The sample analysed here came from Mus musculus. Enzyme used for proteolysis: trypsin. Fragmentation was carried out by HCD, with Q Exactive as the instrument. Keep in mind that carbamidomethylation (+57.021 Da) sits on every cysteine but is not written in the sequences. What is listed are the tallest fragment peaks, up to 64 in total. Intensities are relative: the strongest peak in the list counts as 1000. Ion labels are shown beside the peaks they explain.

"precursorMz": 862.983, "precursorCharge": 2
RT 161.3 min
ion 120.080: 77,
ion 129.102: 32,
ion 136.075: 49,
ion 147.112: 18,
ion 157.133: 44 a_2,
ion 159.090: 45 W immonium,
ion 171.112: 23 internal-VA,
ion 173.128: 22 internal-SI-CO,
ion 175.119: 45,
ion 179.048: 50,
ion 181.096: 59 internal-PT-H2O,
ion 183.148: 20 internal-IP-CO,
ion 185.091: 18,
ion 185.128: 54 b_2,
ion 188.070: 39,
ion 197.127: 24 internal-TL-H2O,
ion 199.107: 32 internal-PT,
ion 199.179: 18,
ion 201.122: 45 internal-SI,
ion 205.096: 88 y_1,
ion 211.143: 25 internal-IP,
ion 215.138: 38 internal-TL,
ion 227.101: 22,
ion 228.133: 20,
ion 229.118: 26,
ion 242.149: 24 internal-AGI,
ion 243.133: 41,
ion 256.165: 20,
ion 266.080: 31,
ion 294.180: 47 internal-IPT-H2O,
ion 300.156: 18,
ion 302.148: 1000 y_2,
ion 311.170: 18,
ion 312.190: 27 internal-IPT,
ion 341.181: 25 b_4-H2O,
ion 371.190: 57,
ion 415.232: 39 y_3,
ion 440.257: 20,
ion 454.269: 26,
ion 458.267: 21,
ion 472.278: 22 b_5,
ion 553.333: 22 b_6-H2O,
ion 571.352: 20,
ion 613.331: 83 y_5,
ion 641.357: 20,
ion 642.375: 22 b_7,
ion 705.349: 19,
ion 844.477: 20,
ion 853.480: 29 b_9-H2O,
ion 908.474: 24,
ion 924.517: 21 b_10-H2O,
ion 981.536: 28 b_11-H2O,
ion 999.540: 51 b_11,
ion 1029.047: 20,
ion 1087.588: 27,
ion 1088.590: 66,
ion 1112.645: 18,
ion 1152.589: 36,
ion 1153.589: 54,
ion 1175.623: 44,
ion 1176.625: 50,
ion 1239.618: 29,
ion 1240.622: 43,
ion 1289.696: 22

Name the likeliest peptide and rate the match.
IASSIVAQTAGIPTLPW, 0.99

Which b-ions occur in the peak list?
b2, b5, b7 and b11.

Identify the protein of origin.
Acetyl-CoA carboxylase 1 (Acaca, Q5SWU9), residues 243 to 259.

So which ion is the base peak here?
That peak, m/z 302.148, is y_2: the last 2 residues (PW), charge 1+.